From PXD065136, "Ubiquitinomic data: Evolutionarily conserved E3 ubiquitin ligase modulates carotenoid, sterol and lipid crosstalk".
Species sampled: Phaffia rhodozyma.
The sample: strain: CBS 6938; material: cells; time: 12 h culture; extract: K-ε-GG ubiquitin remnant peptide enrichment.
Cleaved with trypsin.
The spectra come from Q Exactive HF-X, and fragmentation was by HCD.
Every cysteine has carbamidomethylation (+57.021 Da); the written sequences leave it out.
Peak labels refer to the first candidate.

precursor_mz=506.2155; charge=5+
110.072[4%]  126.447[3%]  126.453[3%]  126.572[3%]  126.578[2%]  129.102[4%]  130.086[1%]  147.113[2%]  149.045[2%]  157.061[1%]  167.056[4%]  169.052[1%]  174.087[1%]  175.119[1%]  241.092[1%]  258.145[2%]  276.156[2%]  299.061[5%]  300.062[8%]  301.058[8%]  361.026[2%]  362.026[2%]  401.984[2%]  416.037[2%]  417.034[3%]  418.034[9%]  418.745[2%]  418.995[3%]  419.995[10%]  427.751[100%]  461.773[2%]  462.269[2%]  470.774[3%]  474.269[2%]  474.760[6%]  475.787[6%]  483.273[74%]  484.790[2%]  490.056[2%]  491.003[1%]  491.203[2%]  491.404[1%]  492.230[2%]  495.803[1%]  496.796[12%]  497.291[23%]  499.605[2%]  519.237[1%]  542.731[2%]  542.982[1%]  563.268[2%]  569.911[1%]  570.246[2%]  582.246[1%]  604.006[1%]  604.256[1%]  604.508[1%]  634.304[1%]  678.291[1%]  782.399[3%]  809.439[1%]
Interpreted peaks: y(1) 147.113 | y(2) 276.156 | y(4) 492.230 | y(5) 563.268 | y(6) 634.304 | y(9)(2+) 519.237 | y(15)(3+) 569.911 | y(1)-H2O 129.102 | y(1)-NH3 130.086 | y(2)-H2O 258.145 | a(2) 174.087 | Imm-H 110.072 | y(15)(3+)+i 570.246
Hits:
1) NSSAHGEHHDSHGHHEHAASEEK, probability 90%
Mods: none
Chemical formula: C101H143N39O39
Calculated mass: 2526.0405 Da
Mass error: +0.2 ppm
Cleavages seen: 7 of 22
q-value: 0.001
From protein: Uncharacterized protein (A0A0F7SNX6)
Organism: Phaffia rhodozyma
Measured neutral mass: 2526.041 Da
Residues whose order the peaks leave open: N1-H8, H9-H14, H15-H17, S20-E21